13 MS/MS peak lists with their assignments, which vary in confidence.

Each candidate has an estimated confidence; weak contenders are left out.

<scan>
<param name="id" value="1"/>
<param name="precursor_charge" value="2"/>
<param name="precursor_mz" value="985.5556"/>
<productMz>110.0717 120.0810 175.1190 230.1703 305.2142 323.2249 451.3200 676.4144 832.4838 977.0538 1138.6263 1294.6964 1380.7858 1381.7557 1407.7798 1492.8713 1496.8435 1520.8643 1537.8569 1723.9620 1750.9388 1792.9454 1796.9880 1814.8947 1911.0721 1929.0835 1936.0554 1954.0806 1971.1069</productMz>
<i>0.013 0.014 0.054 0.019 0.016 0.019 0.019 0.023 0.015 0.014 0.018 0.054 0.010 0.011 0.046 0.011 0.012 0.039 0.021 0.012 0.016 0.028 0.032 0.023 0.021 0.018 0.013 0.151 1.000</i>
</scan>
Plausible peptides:
- [TMTpro]-ERLEYLGEIIFQR: highly likely, 90%
Peak annotations:
  120.0810 Imm-F
  175.1190 y1
  305.2142 cleaved tag
  676.4144 y5
  832.4838 b4
  1138.6263 y9
  1294.6964 b8
  1407.7798 b9
  1492.8713 a10
  1520.8643 b10

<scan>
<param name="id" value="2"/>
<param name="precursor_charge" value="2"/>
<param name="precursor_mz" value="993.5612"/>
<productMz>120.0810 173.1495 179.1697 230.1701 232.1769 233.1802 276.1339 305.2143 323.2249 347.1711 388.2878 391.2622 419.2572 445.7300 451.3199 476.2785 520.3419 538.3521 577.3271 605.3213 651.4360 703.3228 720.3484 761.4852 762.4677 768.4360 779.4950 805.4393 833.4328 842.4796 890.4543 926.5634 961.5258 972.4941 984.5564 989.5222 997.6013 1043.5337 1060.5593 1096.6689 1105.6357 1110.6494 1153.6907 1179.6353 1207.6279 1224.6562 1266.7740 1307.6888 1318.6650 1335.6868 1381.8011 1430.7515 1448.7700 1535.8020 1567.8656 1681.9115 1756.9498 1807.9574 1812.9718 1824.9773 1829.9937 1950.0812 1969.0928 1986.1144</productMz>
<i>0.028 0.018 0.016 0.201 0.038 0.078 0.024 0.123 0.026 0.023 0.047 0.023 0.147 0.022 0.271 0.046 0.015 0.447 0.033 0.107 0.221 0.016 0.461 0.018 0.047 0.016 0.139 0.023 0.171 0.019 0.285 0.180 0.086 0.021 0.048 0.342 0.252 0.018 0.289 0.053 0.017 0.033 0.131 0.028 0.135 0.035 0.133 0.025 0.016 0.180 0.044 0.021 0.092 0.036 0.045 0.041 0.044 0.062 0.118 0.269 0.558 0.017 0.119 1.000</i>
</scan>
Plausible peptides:
- [TMTpro]-NGEDLGVAFQISK[TMTpro]: almost certain, 99%
Peak annotations:
  120.0810 Imm-F
  276.1339 int(FQ)
  305.2143 cleaved tag
  347.1711 int(AFQ)
  391.2622 a1
  419.2572 b1
  451.3199 y1
  476.2785 b2
  520.3419 y2-H2O
  538.3521 y2
  577.3271 a3
  605.3213 b3
  651.4360 y3
  703.3228 b4-NH3
  720.3484 b4
  761.4852 y4-H2O
  762.4677 y4-NH3
  779.4950 y4
  805.4393 a5
  833.4328 b5
  890.4543 b6
  926.5634 y5
  961.5258 a7
  972.4941 b7-NH3
  984.5564 parent-H2O^2
  989.5222 b7
  997.6013 y6
  1043.5337 b8-NH3
  1060.5593 b8
  1096.6689 y7
  1153.6907 y8
  1179.6353 a9
  1207.6279 b9
  1266.7740 y9
  1307.6888 a10
  1318.6650 b10-NH3
  1335.6868 b10
  1381.8011 y10
  1430.7515 b11-H2O
  1448.7700 b11
  1535.8020 b12
  1567.8656 y12
  1986.1144 parent

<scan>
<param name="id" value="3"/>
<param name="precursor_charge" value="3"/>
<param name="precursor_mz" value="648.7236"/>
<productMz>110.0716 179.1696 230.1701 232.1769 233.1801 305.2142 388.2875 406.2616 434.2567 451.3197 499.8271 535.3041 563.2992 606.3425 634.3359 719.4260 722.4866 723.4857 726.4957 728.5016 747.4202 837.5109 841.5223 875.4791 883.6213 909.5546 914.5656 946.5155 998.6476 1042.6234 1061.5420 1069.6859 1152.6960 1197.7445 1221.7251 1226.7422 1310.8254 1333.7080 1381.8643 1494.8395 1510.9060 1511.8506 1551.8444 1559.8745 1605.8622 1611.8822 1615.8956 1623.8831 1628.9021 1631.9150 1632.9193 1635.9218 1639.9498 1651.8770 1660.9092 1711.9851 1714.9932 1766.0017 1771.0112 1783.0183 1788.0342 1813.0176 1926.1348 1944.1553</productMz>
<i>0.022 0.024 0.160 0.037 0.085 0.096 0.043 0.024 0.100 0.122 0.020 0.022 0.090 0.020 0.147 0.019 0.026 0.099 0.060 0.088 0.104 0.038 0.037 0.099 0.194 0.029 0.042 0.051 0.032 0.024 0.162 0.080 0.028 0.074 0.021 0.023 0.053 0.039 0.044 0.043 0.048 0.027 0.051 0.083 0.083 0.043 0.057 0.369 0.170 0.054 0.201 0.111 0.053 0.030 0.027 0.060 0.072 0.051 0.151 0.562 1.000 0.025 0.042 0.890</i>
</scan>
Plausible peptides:
- [TMTpro]-EEALQADK[TMTpro]K[TMTpro]: almost certain, 99%
Peak annotations:
  305.2142 cleaved tag
  406.2616 a1
  434.2567 b1
  451.3197 y1
  499.8271 y3^2
  535.3041 a2
  563.2992 b2
  606.3425 a3
  634.3359 b3
  719.4260 a4
  747.4202 b4
  875.4791 b5
  883.6213 y2
  946.5155 b6
  998.6476 y3
  1061.5420 b7
  1069.6859 y4
  1197.7445 y5
  1310.8254 y6
  1381.8643 y7
  1510.9060 y8
  1944.1553 parent

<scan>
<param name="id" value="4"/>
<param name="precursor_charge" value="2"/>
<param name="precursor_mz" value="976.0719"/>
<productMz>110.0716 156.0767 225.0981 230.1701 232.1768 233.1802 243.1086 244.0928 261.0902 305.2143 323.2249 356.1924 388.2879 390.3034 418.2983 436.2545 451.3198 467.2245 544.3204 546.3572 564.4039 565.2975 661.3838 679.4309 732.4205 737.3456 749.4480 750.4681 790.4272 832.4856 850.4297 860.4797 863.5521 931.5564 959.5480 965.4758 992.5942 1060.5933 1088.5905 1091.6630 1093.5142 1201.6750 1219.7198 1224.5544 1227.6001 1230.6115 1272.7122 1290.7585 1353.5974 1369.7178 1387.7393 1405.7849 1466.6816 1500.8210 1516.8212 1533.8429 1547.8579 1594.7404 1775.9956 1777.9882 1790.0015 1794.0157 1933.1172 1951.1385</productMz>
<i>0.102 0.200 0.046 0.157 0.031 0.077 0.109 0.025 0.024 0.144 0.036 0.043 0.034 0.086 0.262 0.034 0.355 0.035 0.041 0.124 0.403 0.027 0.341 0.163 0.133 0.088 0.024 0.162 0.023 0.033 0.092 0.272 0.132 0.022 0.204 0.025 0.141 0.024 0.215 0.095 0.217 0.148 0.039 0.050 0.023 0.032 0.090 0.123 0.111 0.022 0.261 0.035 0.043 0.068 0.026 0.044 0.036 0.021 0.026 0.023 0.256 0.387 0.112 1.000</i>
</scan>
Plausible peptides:
- [TMTpro]-LQDAQVELADIK[TMTpro]: almost certain, 99%
Peak annotations:
  244.0928 int(QD)
  305.2143 cleaved tag
  390.3034 a1
  418.2983 b1
  451.3198 y1
  546.3572 b2
  564.4039 y2
  661.3838 b3
  679.4309 y3
  732.4205 b4
  750.4681 y4
  832.4856 a5
  860.4797 b5
  863.5521 y5
  931.5564 a6
  959.5480 b6
  992.5942 y6
  1060.5933 a7
  1088.5905 b7
  1091.6630 y7
  1201.6750 b8
  1219.7198 y8
  1272.7122 b9
  1290.7585 y9
  1369.7178 b10-H2O
  1387.7393 b10
  1405.7849 y10
  1500.8210 b11
  1516.8212 y11-NH3
  1533.8429 y11
  1951.1385 parent

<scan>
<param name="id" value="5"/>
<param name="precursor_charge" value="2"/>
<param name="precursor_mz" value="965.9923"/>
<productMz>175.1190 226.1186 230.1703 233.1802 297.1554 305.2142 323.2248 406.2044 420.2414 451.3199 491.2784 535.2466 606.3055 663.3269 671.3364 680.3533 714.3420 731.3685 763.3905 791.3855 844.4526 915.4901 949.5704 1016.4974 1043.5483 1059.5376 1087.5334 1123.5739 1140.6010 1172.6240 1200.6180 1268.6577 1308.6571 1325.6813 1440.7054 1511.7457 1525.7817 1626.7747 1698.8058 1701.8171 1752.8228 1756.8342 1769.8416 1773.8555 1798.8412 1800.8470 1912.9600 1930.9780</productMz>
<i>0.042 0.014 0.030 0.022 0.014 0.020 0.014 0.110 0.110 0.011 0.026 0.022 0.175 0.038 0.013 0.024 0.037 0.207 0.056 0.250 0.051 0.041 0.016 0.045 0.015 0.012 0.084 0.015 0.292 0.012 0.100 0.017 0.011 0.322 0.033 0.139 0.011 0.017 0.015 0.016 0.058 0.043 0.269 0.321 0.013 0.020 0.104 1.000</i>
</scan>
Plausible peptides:
- [TMTpro]-DADGQPQALPVEGSSR: almost certain, 99%
Peak annotations:
  175.1190 y1
  226.1186 int(QP)
  297.1554 int(PQA)
  305.2142 cleaved tag
  406.2044 y4
  420.2414 b1
  491.2784 b2
  535.2466 y5
  606.3055 b3
  663.3269 b4
  714.3420 y7-NH3
  731.3685 y7
  763.3905 a5
  791.3855 b5
  844.4526 y8
  915.4901 y9
  1016.4974 b7
  1043.5483 y10
  1059.5376 a8
  1087.5334 b8
  1123.5739 y11-NH3
  1140.6010 y11
  1172.6240 a9
  1200.6180 b9
  1268.6577 y12
  1308.6571 y13-NH3
  1325.6813 y13
  1440.7054 y14
  1511.7457 y15
  1525.7817 b12
  1930.9780 parent

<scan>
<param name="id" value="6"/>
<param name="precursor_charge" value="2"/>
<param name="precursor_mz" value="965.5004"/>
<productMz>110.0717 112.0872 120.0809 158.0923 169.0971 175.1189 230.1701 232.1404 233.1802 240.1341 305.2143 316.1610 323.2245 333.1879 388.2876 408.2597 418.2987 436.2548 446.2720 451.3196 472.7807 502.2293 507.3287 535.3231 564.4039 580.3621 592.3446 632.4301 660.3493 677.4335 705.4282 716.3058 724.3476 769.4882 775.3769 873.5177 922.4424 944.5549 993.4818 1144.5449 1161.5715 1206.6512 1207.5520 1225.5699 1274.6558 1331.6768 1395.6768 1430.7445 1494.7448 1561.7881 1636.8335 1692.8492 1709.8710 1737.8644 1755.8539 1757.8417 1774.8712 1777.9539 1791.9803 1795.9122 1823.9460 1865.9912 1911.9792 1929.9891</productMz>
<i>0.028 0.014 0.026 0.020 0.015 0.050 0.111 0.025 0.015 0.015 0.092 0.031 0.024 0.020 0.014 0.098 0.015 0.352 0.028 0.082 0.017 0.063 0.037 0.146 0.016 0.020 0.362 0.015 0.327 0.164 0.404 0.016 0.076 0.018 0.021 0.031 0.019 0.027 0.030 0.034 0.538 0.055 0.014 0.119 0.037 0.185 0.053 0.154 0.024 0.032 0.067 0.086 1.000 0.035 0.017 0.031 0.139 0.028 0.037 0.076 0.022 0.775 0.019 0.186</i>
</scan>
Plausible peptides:
- [TMTpro]-MVGIPAAFDM[Oxidation]MLTGR: about even, 55%
- [TMTpro]-MVGIPAAFDMM[Oxidation]LTGR: about even, 40%
Peak annotations for the leading candidate:
  112.0872 Imm-R-NH3
  120.0809 Imm-F
  158.0923 y1-NH3
  175.1189 y1
  232.1404 y2
  240.1341 int(PAA)
  305.2143 cleaved tag
  316.1610 y3-NH3
  333.1879 y3
  408.2597 a1
  436.2548 b1
  446.2720 y4
  502.2293 int(PAAFD)
  507.3287 a2
  535.3231 b2
  592.3446 b3
  660.3493 y6-CH4SO
  677.4335 a4
  705.4282 b4
  724.3476 y6
  775.3769 y7-CH4SO
  873.5177 b6
  922.4424 y8-CH4SO
  944.5549 b7
  993.4818 y9-CH4SO
  1161.5715 y11-CH4SO
  1206.6512 b9
  1207.5520 y11-H2O
  1225.5699 y11
  1274.6558 y12-CH4SO
  1331.6768 y13-CH4SO
  1395.6768 y13
  1430.7445 y14-CH4SO
  1494.7448 y14
  1737.8644 b14-H2O
  1929.9891 parent

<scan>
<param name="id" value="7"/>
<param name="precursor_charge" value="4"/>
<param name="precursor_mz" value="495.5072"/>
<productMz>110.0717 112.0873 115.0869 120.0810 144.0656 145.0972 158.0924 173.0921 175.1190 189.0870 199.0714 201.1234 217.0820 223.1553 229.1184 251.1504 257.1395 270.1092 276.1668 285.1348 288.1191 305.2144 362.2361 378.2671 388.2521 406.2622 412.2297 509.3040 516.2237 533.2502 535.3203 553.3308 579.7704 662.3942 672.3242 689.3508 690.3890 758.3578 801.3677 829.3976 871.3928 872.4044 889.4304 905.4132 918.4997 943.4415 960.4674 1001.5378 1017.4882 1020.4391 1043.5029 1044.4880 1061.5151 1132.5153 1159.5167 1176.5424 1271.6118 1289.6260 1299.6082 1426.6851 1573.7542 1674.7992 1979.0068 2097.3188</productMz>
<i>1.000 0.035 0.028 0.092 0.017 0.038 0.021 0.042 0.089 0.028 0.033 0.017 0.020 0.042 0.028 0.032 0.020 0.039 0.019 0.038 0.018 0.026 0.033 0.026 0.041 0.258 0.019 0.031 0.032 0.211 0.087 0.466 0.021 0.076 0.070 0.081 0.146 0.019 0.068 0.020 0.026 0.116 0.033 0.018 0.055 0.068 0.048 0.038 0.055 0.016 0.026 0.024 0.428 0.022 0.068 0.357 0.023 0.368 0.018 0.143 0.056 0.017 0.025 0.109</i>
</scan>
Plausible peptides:
- [TMTpro]-TFHLDTAAERPC[Carbamidomethyl]TR: almost certain, 99%
Peak annotations:
  110.0717 Imm-H
  112.0873 Imm-R-NH3
  120.0810 Imm-F
  145.0972 int(TA-CO)
  158.0924 y1-NH3
  173.0921 int(TA)
  175.1190 y1
  189.0870 int(DT-CO)
  199.0714 int(DT-H2O)
  201.1234 int(LD-CO)
  217.0820 int(DT)
  223.1553 int(HL-CO)
  229.1184 int(LD)
  251.1504 int(HL)
  257.1395 int(FH-CO)
  270.1092 int(DTA-H2O)
  276.1668 y2
  285.1348 int(FH)
  288.1191 int(DTA)
  305.2144 cleaved tag
  378.2671 a1
  406.2622 b1
  516.2237 y4-NH3
  533.2502 y4
  535.3203 b2-H2O
  553.3308 b2
  579.7704 y10-H2O^2
  662.3942 a3
  672.3242 y5-NH3
  689.3508 y5
  690.3890 b3
  801.3677 y6-NH3
  872.4044 y7-NH3
  889.4304 y7
  918.4997 b5
  943.4415 y8-NH3
  960.4674 y8
  1001.5378 b6-H2O
  1043.5029 y9-H2O
  1044.4880 y9-NH3
  1061.5151 y9
  1159.5167 y10-NH3
  1176.5424 y10
  1271.6118 y11-H2O
  1289.6260 y11
  1426.6851 y12
  1573.7542 y13
  1979.0068 parent

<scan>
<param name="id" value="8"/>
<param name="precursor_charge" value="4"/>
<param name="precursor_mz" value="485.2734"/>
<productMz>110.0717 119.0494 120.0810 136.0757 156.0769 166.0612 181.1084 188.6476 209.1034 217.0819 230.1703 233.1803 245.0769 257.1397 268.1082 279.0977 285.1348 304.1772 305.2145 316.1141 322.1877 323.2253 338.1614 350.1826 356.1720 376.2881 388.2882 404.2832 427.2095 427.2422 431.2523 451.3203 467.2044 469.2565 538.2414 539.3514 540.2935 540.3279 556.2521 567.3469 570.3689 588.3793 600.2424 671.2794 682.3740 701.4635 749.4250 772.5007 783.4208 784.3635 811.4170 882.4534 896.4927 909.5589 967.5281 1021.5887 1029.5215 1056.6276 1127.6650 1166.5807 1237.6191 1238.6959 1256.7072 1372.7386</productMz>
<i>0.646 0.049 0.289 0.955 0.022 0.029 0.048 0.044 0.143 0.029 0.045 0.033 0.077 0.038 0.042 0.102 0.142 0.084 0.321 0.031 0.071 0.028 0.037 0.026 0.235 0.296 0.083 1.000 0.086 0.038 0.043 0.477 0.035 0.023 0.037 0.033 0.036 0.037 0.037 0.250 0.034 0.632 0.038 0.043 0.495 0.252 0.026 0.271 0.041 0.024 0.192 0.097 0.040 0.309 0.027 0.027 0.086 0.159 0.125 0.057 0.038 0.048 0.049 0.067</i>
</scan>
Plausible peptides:
- [TMTpro]-VYDEAFHALHK[TMTpro]: almost certain, 99%
Peak annotations:
  110.0717 Imm-H
  120.0810 Imm-F
  136.0757 Imm-Y
  181.1084 int(HA-CO)
  209.1034 int(HA)
  217.0819 int(DE-CO)
  245.0769 int(DE)
  257.1397 int(FH-CO)
  279.0977 int(YD)
  285.1348 int(FH)
  305.2145 cleaved tag
  316.1141 int(DEA)
  322.1877 int(HAL)
  356.1720 int(AFH)
  376.2881 a1
  404.2832 b1
  427.2095 int(AFHA)
  451.3203 y1
  469.2565 int(FHAL)
  539.3514 a2
  567.3469 b2
  570.3689 y2-H2O
  588.3793 y2
  682.3740 b3
  701.4635 y3
  772.5007 y4
  783.4208 a4
  811.4170 b4
  882.4534 b5
  909.5589 y5
  1029.5215 b6
  1056.6276 y6
  1127.6650 y7
  1166.5807 b7
  1237.6191 b8
  1238.6959 y8-H2O
  1256.7072 y8

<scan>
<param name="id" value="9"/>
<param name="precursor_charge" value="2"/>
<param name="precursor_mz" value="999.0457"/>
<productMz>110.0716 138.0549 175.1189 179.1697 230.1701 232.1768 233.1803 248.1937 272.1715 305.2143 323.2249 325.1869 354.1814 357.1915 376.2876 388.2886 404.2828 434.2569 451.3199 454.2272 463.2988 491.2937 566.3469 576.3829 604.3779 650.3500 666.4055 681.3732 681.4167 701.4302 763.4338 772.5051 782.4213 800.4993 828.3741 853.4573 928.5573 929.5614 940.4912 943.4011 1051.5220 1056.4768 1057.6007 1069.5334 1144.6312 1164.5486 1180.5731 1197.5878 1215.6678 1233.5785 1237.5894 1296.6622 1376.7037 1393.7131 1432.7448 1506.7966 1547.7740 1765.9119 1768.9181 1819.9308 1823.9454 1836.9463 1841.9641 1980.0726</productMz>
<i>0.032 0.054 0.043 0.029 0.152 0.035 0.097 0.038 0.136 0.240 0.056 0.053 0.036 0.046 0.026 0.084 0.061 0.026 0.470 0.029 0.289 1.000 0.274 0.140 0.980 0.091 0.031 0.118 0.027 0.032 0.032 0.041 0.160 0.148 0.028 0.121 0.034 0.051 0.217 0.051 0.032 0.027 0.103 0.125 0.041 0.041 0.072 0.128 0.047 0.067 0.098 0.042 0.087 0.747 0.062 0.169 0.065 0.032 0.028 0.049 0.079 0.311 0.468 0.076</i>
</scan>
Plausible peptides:
- [TMTpro]-WLPVQESATDDK[TMTpro]: almost certain, 99%
Peak annotations:
  305.2143 cleaved tag
  325.1869 int(PVQ)
  451.3199 y1
  454.2272 int(PVQE)
  463.2988 a1
  491.2937 b1
  566.3469 y2
  576.3829 a2
  604.3779 b2
  681.3732 y3
  701.4302 b3
  772.5051 a4
  782.4213 y4
  800.4993 b4
  853.4573 y5
  928.5573 b5
  940.4912 y6
  1051.5220 y7-H2O
  1057.6007 b6
  1069.5334 y7
  1144.6312 b7
  1180.5731 y8-NH3
  1197.5878 y8
  1215.6678 b8
  1296.6622 y9
  1393.7131 y10
  1506.7966 y11

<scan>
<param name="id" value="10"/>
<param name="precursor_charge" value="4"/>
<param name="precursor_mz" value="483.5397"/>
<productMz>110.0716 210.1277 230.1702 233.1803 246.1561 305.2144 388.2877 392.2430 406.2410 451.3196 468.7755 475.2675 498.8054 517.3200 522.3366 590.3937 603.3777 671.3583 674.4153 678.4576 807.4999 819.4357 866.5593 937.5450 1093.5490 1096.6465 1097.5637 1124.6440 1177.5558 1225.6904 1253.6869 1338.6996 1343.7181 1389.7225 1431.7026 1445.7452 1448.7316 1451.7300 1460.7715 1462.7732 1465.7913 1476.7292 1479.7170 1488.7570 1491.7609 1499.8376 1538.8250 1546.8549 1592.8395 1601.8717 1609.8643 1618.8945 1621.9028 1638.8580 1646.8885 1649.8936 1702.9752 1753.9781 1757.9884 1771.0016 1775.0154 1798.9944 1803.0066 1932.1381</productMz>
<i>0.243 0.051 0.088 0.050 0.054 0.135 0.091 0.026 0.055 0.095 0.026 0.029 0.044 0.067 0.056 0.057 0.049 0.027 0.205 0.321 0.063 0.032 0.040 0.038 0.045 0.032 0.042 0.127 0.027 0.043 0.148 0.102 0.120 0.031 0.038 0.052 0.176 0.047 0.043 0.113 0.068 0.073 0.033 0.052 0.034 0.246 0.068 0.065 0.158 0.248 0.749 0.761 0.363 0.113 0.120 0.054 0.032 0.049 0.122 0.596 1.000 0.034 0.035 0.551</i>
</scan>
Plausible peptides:
- [TMTpro]-K[TMTpro]EEEEARK[TMTpro]: highly likely, 90%
Peak annotations:
  305.2144 cleaved tag
  451.3196 y1
  468.7755 y5^2
  590.3937 y2-NH3
  678.4576 y3
  807.4999 y4
  866.5593 b2
  1096.6465 a4
  1124.6440 b4
  1225.6904 a5
  1253.6869 b5

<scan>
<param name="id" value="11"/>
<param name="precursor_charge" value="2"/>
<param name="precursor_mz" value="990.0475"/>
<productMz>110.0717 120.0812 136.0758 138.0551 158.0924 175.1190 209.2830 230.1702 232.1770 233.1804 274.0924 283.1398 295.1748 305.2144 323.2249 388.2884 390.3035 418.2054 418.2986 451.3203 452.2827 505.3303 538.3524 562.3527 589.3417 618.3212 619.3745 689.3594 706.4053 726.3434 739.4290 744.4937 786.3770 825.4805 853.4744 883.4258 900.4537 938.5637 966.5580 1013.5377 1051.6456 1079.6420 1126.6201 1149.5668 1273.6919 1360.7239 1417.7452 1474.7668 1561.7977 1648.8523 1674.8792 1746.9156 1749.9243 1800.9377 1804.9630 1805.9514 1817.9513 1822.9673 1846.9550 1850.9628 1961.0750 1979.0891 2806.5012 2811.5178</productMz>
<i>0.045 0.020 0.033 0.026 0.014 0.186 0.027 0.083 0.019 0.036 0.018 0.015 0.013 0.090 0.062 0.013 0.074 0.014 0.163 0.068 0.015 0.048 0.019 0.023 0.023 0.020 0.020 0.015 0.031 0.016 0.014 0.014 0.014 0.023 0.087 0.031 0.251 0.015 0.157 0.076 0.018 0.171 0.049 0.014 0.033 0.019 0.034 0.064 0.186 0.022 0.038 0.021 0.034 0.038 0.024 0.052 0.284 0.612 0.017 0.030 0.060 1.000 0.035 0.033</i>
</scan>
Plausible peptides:
- [TMTpro]-LSGGSFLLPNASLQDR: almost certain, 99%
Peak annotations:
  120.0812 Imm-F
  158.0924 y1-NH3
  175.1190 y1
  283.1398 int(PNA)
  305.2144 cleaved tag
  390.3035 a1
  418.2054 y3
  418.2986 b1
  505.3303 b2
  562.3527 b3
  618.3212 y5
  619.3745 b4
  689.3594 y6
  706.4053 b5
  786.3770 y7-NH3
  825.4805 a6
  853.4744 b6
  883.4258 y8-NH3
  900.4537 y8
  938.5637 a7
  966.5580 b7
  1013.5377 y9
  1051.6456 a8
  1079.6420 b8
  1126.6201 y10
  1273.6919 y11
  1360.7239 y12
  1417.7452 y13
  1474.7668 y14
  1561.7977 y15
  1804.9630 b15
  1979.0891 parent

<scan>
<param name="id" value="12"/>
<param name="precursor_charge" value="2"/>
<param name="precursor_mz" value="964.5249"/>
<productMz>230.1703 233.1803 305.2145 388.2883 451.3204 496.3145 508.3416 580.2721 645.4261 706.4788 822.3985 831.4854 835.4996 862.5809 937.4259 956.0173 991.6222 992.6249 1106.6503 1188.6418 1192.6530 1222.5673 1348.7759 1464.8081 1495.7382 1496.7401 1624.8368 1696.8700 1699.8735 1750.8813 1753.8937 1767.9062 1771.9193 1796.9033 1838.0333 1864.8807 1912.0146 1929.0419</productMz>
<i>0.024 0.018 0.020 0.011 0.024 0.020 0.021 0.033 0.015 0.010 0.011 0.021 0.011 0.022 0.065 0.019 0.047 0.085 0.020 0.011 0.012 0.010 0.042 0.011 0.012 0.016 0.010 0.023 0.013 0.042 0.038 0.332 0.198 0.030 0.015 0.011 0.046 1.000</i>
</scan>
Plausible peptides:
- [TMTpro]-C[Carbamidomethyl]DLEDERVVGK[TMTpro]: highly likely, 90%
Peak annotations:
  305.2145 cleaved tag
  451.3204 y1
  496.3145 y6^2
  508.3416 y2
  580.2721 b2
  706.4788 y4
  822.3985 b4
  862.5809 y5
  937.4259 b5
  956.0173 parent-NH3^2
  991.6222 y6
  1106.6503 y7
  1222.5673 b7
  1348.7759 y9

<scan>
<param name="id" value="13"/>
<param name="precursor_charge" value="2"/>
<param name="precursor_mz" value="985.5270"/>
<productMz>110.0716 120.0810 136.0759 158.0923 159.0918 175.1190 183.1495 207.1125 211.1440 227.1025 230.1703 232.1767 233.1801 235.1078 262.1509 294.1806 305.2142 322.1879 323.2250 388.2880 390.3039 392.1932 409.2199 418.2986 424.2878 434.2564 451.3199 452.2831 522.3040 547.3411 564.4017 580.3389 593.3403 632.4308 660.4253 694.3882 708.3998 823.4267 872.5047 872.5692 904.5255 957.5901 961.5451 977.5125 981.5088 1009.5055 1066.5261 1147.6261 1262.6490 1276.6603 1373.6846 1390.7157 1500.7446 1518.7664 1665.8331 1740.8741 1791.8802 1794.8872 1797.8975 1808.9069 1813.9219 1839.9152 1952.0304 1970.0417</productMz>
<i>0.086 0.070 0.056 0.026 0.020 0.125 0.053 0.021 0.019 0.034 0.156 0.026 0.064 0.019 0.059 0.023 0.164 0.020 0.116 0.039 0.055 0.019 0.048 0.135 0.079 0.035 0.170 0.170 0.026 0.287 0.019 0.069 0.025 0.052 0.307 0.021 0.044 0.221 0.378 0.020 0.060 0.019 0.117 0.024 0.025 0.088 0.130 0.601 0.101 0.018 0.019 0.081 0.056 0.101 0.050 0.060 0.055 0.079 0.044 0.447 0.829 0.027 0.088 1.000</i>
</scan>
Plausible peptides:
- [TMTpro]-FQQDWGPITAISFR: almost certain, 99%
Peak annotations:
  120.0810 Imm-F
  158.0923 y1-NH3
  159.0918 Imm-W
  175.1190 y1
  305.2142 cleaved tag
  322.1879 y2
  392.1932 y3-NH3
  409.2199 y3
  424.2878 a1
  452.2831 b1
  522.3040 y4
  580.3389 b2
  593.3403 y5
  694.3882 y6
  708.3998 b3
  823.4267 b4
  904.5255 y8
  961.5451 y9
  981.5088 a5
  1009.5055 b5
  1066.5261 b6
  1147.6261 y10
  1262.6490 y11
  1276.6603 b8
  1373.6846 y12-NH3
  1390.7157 y12
  1518.7664 y13
  1970.0417 parent

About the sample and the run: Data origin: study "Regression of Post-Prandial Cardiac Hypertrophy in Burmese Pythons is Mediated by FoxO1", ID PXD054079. Sample species: Python bivittatus. Enzyme: trypsin. Mass spectrometer used: Q Exactive HF-X. Multiply charged fragments may be listed at their singly charged m/z, since the data were charge-deconvoluted.